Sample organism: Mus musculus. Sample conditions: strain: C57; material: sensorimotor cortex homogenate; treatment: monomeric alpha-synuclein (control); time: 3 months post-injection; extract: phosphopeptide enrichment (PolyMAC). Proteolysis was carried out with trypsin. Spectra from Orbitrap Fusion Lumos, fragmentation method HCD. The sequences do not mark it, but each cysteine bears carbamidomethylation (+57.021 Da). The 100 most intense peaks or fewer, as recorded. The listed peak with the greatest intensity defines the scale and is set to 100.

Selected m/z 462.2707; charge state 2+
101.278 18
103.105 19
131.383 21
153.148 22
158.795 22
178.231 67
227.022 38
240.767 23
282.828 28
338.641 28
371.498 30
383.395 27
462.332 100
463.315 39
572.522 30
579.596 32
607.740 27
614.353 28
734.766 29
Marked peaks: 614.353 b_5
Plausible peptides:
  TVEKRYK [toss-up]
Precursor neutral mass: 922.527 Da